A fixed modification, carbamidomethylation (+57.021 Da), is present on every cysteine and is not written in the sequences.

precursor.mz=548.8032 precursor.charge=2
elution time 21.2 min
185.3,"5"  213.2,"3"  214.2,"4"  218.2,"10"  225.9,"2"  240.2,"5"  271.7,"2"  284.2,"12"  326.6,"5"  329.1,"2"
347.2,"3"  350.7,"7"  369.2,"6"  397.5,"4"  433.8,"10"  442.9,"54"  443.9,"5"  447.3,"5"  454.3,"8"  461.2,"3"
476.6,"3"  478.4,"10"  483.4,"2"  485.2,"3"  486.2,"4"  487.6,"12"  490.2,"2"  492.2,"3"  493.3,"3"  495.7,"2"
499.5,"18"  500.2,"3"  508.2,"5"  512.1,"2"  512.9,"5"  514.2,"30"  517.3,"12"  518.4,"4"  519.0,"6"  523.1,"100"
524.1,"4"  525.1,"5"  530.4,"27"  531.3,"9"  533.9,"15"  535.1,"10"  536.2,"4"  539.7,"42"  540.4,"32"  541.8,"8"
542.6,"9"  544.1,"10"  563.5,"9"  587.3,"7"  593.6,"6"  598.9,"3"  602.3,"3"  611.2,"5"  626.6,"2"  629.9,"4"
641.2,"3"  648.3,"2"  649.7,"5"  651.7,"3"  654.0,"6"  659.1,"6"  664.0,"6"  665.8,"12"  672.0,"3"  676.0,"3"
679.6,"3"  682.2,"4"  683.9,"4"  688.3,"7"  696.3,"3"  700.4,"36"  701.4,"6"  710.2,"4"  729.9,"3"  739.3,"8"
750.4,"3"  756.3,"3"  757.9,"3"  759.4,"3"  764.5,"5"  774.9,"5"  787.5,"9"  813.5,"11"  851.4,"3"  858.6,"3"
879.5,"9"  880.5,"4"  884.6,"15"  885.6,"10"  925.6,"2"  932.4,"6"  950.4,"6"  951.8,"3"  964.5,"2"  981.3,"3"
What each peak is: y2 +AK at 218.2, y3 +E at 347.2, y6 +HTD at 700.4, y7 +I at 813.5, y8 +A at 884.6, y8++ at 442.9, y9++ +L at 499.5, b2 +VL at 213.2, b3 +A at 284.2, b7 at 750.4, b8 +E at 879.5, y8-H2O++ at 433.8, parent-H2O++ at 539.7, y6 isotope at 701.4, b8 isotope at 880.5, y8 isotope at 885.6
What it could be:
#1 VLAIHTDEAK: 0.99
Modified residues: none; Chemical formula: C48H81N13O16; Calculated monoisotopic mass: 1095.5924 Da; Precursor mass error: -0.5 ppm; Bonds covered: 6 of 9; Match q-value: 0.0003; Precursor neutral mass: 1095.592 Da

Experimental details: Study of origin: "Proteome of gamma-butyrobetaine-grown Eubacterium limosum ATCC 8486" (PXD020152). The sample comes from Eubacterium limosum. Sample conditions: strain: ATCC 8486; genome: CP019962.1; material: cells; treatment: gamma-butyrobetaine as growth substrate; dose: 50 mM; medium: defined anaerobic low salt medium. Enzymatic digestion was performed using trypsin. What were the spectra measured on? Orbitrap Fusion. Fragment m/z values are accurate only to about 0.5.